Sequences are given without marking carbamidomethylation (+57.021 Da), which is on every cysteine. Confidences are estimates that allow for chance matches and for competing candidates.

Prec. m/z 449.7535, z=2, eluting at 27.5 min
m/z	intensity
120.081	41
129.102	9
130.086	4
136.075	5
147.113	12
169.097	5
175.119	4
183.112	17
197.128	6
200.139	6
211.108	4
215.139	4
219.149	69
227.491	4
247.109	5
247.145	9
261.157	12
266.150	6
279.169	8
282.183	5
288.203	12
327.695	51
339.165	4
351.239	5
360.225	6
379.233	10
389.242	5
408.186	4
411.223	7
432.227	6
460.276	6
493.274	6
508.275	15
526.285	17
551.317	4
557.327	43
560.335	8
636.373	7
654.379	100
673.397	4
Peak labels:
  147.113 y1 +K
  261.157 y2 +N
  360.225 y3 +V
  560.335 y5 +SL
  211.108 b2 +[Gln->pyro-Glu]-QV
  339.165 b3 +Q
  129.102 y1-H2O
  130.086 y1-NH3
  408.186 b4-H2O
  183.112 a2
Best hit: [Gln->pyro-Glu]-QVQSLVNK
Match confidence: high, 90%
Chemical formula: C39H67N11O13 | Calculated monoisotopic mass: 897.4920 Da | Explained intensity: 14% | Cleavages seen: 5 of 7 | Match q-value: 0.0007

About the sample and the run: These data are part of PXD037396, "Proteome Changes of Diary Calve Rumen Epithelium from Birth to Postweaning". The analysed material came from Bos taurus. Sample details: strain: Holstein; material: rumen epithelium. Proteolysis: trypsin. Tandem mass spectra were obtained on Q Exactive HF by means of HCD fragmentation.